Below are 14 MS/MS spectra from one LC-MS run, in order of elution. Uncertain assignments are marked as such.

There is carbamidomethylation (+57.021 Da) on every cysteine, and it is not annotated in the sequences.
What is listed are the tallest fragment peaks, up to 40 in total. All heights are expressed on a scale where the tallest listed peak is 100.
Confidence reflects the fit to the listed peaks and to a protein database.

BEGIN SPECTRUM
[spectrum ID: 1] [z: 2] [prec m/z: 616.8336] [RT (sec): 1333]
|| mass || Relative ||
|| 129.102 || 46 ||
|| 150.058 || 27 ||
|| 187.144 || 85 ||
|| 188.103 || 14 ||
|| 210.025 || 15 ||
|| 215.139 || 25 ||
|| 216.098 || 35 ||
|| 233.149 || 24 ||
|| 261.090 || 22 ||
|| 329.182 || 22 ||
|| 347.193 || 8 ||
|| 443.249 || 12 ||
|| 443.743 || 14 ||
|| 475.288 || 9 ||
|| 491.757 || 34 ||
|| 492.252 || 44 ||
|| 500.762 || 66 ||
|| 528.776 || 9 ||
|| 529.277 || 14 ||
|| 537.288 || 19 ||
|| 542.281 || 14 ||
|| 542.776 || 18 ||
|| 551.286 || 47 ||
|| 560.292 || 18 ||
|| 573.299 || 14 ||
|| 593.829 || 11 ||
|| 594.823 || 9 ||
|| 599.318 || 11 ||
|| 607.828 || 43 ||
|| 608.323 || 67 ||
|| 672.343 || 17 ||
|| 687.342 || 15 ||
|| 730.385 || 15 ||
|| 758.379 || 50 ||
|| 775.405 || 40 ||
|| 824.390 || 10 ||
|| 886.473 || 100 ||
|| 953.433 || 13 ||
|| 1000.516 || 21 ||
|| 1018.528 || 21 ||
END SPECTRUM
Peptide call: TISRDNAKNTL, 0.99
Monoisotopic mass: 1231.6521 Da | Backbone bonds with an ion: 7 of 10 | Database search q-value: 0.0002
Matched peaks: 187.144 (a2); 188.103 (NT-CO internal); 215.139 (b2); 216.098 (NT internal); 233.149 (y2); 329.182 (y3-H2O); 347.193 (y3); 443.743 (b8²⁺); 475.288 (y4); 491.757 (b9-H2O²⁺); 492.252 (b9-NH3²⁺); 500.762 (b9²⁺); 542.281 (b10-H2O²⁺); 542.776 (b10-NH3²⁺); 551.286 (b10²⁺); 573.299 (b5); 607.828 (prec-H2O²⁺); 608.323 (prec-NH3²⁺); 687.342 (b6); 730.385 (a7); 758.379 (b7); 886.473 (b8); 1000.516 (b9); 1018.528 (y9)

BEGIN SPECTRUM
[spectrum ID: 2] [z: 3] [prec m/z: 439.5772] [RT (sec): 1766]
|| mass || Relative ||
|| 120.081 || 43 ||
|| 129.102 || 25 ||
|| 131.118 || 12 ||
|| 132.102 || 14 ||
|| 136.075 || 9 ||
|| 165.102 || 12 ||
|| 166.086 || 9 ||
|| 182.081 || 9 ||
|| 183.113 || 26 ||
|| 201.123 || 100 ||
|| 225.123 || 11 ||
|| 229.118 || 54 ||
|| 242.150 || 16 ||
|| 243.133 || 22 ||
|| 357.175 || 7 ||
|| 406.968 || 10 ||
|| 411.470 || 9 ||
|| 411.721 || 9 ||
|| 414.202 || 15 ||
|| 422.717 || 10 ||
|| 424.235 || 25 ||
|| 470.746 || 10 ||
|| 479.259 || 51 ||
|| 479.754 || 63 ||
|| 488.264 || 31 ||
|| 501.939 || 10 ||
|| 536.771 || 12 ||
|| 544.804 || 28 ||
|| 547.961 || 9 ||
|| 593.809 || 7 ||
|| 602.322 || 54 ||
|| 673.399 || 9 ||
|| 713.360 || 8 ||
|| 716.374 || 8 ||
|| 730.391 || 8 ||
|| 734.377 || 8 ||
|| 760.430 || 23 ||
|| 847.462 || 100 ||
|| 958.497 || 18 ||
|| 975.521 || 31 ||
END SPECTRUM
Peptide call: LDIQSSGRAKEL, 0.99
Monoisotopic mass: 1315.7096 Da | Backbone bonds with an ion: 7 of 11 | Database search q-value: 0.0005
Matched peaks: 132.102 (y1); 201.123 (a2); 229.118 (b2); 242.150 (IQ internal); 243.133 (y2-H2O); 357.175 (DIQ internal); 424.235 (y8²⁺); 479.259 (y9-H2O²⁺); 479.754 (y9-NH3²⁺); 488.264 (y9²⁺); 544.804 (y10²⁺); 593.809 (y11-NH3²⁺); 602.322 (y11²⁺); 673.399 (y6); 760.430 (y7); 847.462 (y8); 958.497 (y9-NH3); 975.521 (y9)

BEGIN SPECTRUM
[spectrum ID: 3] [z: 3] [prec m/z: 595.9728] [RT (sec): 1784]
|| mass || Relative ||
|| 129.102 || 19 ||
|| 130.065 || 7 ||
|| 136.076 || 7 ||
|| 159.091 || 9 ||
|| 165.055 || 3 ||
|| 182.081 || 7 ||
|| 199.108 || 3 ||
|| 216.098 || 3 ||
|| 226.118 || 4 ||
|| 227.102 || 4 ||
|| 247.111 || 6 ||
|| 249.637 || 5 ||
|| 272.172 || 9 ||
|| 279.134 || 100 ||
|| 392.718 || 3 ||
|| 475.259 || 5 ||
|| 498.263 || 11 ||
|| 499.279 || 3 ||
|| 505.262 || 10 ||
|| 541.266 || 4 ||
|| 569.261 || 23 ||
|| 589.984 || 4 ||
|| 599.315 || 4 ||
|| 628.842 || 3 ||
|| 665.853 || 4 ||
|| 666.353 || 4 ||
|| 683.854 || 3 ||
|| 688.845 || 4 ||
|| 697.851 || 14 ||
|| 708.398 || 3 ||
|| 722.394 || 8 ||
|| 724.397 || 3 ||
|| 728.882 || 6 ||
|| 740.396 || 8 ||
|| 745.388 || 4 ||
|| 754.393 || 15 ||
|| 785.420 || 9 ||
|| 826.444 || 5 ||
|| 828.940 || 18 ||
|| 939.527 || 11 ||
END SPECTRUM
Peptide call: GRM[+15.9949]HAPGKGLSQSALPY, 0.90
Monoisotopic mass: 1784.8992 Da | Backbone bonds with an ion: 4 of 16 | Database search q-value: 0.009
Matched peaks: 136.076 (imm Y); 182.081 (y1); 216.098 (SQ internal); 226.118 (APG internal); 279.134 (y2); 505.262 (b5-CH4SO); 541.266 (a5); 569.261 (b5); 688.845 (b14-H2O²⁺); 697.851 (b14²⁺); 745.388 (b15-H2O²⁺); 754.393 (b15²⁺)

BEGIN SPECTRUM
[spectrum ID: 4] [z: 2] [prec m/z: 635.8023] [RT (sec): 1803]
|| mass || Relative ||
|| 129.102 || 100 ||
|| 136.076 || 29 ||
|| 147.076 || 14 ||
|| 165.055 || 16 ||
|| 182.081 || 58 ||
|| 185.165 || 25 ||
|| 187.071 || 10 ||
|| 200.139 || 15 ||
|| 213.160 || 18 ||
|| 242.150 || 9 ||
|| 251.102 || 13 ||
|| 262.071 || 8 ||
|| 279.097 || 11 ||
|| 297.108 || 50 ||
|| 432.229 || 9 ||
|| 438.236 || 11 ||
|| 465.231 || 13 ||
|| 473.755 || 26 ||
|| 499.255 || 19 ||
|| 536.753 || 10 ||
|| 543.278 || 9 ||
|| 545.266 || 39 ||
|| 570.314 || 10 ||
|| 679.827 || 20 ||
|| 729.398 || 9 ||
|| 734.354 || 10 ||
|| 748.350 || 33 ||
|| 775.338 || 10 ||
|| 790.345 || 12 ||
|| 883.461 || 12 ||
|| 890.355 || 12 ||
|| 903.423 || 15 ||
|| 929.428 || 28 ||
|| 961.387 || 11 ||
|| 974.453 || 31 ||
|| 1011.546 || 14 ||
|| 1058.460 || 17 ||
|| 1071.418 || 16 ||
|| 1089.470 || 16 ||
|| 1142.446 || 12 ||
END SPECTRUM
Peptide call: KATMKDDLADY, 0.90
Monoisotopic mass: 1269.5911 Da | Backbone bonds with an ion: 4 of 10 | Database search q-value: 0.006
Matched peaks: 136.076 (imm Y); 182.081 (y1); 200.139 (b2); 279.097 (y2-H2O); 297.108 (y2); 432.229 (b4); 536.753 (b10-NH3²⁺); 545.266 (b10²⁺)

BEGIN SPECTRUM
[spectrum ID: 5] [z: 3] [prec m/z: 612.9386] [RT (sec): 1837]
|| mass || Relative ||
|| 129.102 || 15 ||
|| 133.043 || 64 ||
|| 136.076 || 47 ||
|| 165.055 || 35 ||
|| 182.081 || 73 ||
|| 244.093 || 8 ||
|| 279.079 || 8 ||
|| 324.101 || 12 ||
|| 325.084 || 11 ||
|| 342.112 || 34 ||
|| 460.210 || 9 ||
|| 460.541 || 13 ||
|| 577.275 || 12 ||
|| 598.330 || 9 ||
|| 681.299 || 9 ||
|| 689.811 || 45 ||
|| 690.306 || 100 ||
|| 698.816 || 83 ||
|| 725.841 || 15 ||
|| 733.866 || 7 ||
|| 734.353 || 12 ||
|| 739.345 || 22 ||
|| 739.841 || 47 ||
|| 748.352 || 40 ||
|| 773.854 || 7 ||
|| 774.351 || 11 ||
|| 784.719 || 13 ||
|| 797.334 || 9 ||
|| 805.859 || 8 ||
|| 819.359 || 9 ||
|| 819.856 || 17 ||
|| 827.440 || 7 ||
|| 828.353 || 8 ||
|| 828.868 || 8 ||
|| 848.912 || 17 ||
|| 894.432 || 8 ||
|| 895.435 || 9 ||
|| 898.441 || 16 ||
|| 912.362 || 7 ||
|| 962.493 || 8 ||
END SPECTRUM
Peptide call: QDLKDHMREAGDVCY, 0.90
Monoisotopic mass: 1835.7931 Da | Backbone bonds with an ion: 5 of 14 | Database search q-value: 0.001
Matched peaks: 133.043 (imm C(cam)); 136.076 (imm Y); 182.081 (y1); 244.093 (b2); 324.101 (y2-H2O); 342.112 (y2); 577.275 (b9²⁺); 689.811 (b12-H2O²⁺); 690.306 (b12-NH3²⁺); 698.816 (b12²⁺); 739.345 (b13-H2O²⁺); 739.841 (b13-NH3²⁺); 748.352 (b13²⁺); 819.359 (b14-H2O²⁺); 819.856 (b14-NH3²⁺)

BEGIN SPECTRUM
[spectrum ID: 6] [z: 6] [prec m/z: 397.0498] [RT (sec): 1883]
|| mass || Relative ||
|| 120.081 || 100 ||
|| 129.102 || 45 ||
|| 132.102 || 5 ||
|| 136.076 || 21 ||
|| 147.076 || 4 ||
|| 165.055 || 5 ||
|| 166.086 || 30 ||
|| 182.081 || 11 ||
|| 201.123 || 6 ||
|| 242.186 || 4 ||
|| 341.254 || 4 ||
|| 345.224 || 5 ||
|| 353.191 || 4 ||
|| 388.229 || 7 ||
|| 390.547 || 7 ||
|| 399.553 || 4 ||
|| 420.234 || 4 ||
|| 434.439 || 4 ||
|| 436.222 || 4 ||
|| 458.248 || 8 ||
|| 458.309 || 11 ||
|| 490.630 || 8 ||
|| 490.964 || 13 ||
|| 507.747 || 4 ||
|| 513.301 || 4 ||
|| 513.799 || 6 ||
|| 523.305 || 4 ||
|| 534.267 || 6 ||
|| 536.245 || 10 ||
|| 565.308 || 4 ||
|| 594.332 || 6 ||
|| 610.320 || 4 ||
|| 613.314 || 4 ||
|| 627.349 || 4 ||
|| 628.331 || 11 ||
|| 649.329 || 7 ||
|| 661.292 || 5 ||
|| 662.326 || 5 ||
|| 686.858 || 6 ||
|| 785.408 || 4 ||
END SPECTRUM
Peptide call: IKVHLDKAQQNNVEHKVETF, 0.60
Matched peaks: 120.081 (imm F); 166.086 (y1); 242.186 (b2); 341.254 (b3); 436.222 (y7-H2O²⁺); 686.858 (b12-NH3²⁺)

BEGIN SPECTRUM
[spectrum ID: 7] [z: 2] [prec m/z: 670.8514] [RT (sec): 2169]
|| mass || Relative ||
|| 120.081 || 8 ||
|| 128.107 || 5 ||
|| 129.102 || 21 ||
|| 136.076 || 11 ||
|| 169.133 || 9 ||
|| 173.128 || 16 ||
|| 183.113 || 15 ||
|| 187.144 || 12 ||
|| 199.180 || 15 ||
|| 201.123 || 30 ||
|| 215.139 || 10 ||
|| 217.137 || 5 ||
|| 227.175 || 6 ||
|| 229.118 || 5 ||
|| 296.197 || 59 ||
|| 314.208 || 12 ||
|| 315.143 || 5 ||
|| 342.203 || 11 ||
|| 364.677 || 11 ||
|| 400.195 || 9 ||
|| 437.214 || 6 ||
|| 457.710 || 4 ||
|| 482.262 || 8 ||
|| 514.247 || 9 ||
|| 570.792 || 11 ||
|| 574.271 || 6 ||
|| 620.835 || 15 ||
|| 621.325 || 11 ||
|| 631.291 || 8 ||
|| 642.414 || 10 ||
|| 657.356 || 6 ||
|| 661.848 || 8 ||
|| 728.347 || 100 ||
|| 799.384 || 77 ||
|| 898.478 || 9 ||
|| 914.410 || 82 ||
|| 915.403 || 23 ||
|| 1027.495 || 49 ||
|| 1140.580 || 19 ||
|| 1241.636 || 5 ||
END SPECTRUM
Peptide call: VTIIDAPGHRDF, 0.99
Monoisotopic mass: 1339.6884 Da | Backbone bonds with an ion: 9 of 11 | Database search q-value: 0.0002
Matched peaks: 120.081 (imm F); 173.128 (a2); 183.113 (b2-H2O); 187.144 (TI-CO internal); 199.180 (II-CO internal); 201.123 (b2); 215.139 (TI internal); 227.175 (II internal); 229.118 (ID internal); 296.197 (b3-H2O); 314.208 (b3); 342.203 (IID internal); 364.677 (y6²⁺); 400.195 (y7²⁺); 437.214 (y3); 457.710 (y8²⁺); 514.247 (y9²⁺); 570.792 (y10²⁺); 574.271 (y4); 631.291 (y5); 661.848 (prec-H2O²⁺); 728.347 (y6); 799.384 (y7); 914.410 (y8); 1027.495 (y9); 1140.580 (y10); 1241.636 (y11)

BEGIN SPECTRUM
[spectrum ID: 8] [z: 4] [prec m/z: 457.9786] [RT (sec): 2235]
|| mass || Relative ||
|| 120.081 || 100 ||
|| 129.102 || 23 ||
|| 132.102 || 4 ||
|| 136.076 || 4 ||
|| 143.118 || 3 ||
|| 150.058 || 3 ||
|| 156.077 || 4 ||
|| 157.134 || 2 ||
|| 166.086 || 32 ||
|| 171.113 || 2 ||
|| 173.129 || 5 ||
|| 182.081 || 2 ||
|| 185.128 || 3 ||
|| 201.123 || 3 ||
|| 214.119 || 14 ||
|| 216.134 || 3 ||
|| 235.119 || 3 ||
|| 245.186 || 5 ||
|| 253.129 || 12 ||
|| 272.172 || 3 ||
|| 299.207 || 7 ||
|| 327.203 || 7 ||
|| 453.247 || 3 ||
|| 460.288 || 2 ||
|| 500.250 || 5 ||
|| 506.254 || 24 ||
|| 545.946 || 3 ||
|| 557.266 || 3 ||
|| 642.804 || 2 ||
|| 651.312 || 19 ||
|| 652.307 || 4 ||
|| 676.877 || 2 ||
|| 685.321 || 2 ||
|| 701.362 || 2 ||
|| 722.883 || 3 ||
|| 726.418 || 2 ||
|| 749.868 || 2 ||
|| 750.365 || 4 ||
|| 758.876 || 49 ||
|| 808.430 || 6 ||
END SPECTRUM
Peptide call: SKSRQGSTQGRLDDFF, 0.90
Monoisotopic mass: 1827.8864 Da | Backbone bonds with an ion: 4 of 15 | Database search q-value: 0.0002
Matched peaks: 120.081 (imm F); 166.086 (y1); 216.134 (b2); 500.250 (b10-H2O²⁺); 506.254 (b14³⁺); 701.362 (b13²⁺); 749.868 (b14-H2O²⁺); 750.365 (b14-NH3²⁺); 758.876 (b14²⁺)

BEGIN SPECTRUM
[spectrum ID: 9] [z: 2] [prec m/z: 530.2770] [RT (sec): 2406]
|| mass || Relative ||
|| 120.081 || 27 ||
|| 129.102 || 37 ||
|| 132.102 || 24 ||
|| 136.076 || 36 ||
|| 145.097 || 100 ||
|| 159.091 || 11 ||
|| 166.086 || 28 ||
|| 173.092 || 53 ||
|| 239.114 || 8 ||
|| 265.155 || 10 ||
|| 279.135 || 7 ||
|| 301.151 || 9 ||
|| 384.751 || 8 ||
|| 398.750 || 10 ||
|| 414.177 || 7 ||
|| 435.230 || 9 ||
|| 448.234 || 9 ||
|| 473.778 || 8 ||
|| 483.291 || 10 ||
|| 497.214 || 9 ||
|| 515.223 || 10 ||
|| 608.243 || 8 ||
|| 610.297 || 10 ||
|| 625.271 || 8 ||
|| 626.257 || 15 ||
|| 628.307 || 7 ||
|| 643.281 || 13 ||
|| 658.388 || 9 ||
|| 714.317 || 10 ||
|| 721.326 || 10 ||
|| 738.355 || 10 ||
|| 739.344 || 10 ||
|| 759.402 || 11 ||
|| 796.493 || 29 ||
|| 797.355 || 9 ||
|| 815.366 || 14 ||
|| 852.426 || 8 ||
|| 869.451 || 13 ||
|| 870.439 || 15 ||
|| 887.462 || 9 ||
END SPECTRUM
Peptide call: TAQFEHTIL, 0.99
Monoisotopic mass: 1058.5397 Da | Backbone bonds with an ion: 6 of 8 | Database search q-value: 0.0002
Matched peaks: 120.081 (imm F); 132.102 (y1); 145.097 (a2); 173.092 (b2); 239.114 (HT internal); 301.151 (b3); 414.177 (FEH internal); 435.230 (y7-H2O²⁺); 483.291 (y4); 515.223 (FEHT internal); 714.317 (b6); 759.402 (y6); 797.355 (b7-H2O); 815.366 (b7); 869.451 (y7-H2O); 870.439 (y7-NH3); 887.462 (y7)

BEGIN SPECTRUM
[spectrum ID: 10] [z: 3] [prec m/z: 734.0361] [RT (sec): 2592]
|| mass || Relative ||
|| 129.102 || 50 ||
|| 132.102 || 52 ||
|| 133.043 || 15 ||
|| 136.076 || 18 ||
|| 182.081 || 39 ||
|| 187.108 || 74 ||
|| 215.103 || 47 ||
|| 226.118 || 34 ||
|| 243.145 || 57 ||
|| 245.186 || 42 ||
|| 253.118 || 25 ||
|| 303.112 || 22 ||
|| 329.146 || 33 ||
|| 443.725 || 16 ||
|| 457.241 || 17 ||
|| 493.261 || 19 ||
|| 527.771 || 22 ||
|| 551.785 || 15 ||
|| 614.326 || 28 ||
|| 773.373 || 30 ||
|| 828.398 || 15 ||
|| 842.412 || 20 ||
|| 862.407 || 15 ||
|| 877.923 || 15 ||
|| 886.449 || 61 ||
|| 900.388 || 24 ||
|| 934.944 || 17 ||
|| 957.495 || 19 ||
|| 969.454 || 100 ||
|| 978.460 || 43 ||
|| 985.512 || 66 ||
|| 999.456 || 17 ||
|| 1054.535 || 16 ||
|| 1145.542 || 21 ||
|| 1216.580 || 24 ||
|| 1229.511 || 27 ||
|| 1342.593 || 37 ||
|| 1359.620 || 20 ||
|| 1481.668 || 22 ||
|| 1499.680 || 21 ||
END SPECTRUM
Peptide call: DVNKPGCEVDDLKGGVAGGSIL, 0.99
Monoisotopic mass: 2199.0841 Da | Backbone bonds with an ion: 12 of 21 | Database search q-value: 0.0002
Matched peaks: 132.102 (y1); 133.043 (imm C(cam)); 187.108 (a2); 215.103 (b2); 243.145 (NK internal); 245.186 (y2); 329.146 (b3); 457.241 (b4); 842.412 (b16²⁺); 877.923 (b17²⁺); 900.388 (b8); 934.944 (b19²⁺); 969.454 (b20-H2O²⁺); 978.460 (b20²⁺); 999.456 (b9); 1229.511 (b11); 1342.593 (b12)

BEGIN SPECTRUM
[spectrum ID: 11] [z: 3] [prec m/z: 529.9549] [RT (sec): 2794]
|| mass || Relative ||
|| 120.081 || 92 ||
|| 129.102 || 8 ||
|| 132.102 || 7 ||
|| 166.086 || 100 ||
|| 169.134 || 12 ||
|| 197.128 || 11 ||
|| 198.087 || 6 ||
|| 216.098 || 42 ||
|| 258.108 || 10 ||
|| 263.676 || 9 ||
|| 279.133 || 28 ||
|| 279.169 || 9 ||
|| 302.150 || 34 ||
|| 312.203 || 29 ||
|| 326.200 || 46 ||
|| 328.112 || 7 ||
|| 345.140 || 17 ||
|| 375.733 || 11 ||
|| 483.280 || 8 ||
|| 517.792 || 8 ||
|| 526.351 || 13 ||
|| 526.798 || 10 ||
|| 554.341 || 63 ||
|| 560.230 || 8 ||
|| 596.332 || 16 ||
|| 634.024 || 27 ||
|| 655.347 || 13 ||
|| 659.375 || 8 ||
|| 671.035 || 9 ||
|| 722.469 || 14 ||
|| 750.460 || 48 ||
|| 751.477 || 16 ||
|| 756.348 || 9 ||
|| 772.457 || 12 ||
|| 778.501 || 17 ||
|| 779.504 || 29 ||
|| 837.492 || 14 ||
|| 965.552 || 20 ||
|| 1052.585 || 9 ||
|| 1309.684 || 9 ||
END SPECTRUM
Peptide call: GLRGGLPVSQSQEIF, 0.99
Monoisotopic mass: 1586.8417 Da | Backbone bonds with an ion: 8 of 14 | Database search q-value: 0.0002
Matched peaks: 120.081 (imm F); 166.086 (y1); 169.134 (PV-CO internal); 197.128 (PV internal); 198.087 (SQ-H2O internal); 216.098 (SQ internal); 258.108 (QE internal); 279.169 (y2); 326.200 (b7²⁺); 345.140 (SQE internal); 375.733 (b8²⁺); 483.280 (b10²⁺); 517.792 (b11-H2O²⁺); 526.798 (b11²⁺); 554.341 (b6); 655.347 (b13²⁺); 722.469 (a8); 750.460 (b8); 837.492 (b9); 965.552 (b10); 1052.585 (b11); 1309.684 (b13)

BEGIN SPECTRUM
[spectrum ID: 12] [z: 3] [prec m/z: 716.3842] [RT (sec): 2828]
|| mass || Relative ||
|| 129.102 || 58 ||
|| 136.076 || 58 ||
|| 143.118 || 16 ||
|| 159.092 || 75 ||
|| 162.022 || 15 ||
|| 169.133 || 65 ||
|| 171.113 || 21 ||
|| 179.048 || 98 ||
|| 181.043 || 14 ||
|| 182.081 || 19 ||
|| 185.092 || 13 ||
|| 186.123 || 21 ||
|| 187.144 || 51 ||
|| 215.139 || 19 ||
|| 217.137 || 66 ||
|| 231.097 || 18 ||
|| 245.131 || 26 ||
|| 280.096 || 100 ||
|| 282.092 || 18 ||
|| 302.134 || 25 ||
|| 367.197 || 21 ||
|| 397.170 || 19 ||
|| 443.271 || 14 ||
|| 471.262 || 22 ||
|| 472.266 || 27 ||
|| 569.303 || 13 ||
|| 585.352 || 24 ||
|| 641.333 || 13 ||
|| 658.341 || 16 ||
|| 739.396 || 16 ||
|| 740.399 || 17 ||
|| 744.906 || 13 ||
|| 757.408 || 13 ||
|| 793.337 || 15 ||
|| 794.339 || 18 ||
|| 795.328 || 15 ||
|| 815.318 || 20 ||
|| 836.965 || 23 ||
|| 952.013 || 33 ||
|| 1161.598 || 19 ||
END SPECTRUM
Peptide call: LMTEALVNNPKIEVIDGKY, 0.90
Monoisotopic mass: 2146.1344 Da | Backbone bonds with an ion: 5 of 18 | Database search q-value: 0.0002
Matched peaks: 136.076 (imm Y); 182.081 (y1); 217.137 (a2); 245.131 (b2); 302.134 (TEA internal); 367.197 (y3); 641.333 (b6-H2O); 740.399 (b7-H2O); 744.906 (y13²⁺); 836.965 (y15²⁺); 952.013 (y17²⁺)

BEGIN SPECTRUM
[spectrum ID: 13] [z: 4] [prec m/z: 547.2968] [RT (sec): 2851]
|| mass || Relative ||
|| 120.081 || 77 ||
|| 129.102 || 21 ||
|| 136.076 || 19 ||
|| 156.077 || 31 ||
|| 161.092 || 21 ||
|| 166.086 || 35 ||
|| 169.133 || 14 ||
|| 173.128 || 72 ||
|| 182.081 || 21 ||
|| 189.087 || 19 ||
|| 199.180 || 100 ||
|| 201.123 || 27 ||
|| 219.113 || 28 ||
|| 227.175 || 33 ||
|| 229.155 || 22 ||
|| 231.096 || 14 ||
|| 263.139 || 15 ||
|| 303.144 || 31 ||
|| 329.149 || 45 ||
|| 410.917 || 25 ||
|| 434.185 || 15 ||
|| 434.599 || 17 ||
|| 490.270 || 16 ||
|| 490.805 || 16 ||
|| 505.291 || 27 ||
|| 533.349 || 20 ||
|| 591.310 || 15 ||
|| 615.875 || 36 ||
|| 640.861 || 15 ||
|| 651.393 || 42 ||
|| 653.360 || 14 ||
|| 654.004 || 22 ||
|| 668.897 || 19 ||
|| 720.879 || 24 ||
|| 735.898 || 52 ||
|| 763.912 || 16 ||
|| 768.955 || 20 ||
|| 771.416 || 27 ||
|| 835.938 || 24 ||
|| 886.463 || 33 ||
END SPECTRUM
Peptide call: ILSTTEAPVKRASLLGDMHF, 0.90
Monoisotopic mass: 2185.1565 Da | Backbone bonds with an ion: 8 of 19 | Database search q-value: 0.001
Matched peaks: 120.081 (imm F); 161.092 (ST-CO internal); 166.086 (y1); 173.128 (LS-CO internal); 189.087 (ST internal); 199.180 (a2); 201.123 (LS internal); 227.175 (b2); 231.096 (TE internal); 303.144 (y2); 434.185 (y3); 591.310 (y16³⁺); 654.004 (y18³⁺); 735.898 (y13²⁺); 771.416 (y14²⁺); 835.938 (y15²⁺); 886.463 (y16²⁺)

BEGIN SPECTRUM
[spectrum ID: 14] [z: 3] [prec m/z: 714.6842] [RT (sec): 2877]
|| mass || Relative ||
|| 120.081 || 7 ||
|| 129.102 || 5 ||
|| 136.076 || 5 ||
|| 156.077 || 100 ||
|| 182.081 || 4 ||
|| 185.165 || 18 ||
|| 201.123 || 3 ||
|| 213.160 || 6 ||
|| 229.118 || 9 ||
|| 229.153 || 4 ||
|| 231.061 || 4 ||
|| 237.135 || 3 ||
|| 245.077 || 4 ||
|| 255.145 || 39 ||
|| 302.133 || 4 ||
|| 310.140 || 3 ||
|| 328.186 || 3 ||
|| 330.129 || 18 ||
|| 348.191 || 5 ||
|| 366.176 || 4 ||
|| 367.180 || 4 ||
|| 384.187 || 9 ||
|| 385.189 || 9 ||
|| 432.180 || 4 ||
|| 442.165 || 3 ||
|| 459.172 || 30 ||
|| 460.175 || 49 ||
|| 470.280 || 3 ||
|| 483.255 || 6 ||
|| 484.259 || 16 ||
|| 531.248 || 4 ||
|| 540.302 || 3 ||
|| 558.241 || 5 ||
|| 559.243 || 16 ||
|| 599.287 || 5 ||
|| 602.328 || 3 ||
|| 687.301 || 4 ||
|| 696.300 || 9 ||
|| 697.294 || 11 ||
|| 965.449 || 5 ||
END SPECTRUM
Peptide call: VLDEADEMLNKGFKEQIY, 0.60
Matched peaks: 120.081 (imm F); 136.076 (imm Y); 182.081 (y1); 185.165 (a2); 213.160 (b2); 328.186 (b3); 965.449 (y16²⁺)

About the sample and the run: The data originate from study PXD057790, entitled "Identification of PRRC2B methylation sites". Sample origin: Homo sapiens. Anti-HA immunoprecipitation from HEK 293T cells; S-trap digestion with chymotrypsin, reduction and alkylation, Oasis HLB cleanup; nanoAcquity nanoLC on Q Exactive Plus, DDA Top10; Proteome Discoverer search for arginine methylation. Conditions of this sample: strain: HEK 293T; extract: chymotrypsin digest. Protease: chymotrypsin. The spectra were recorded with HCD fragmentation.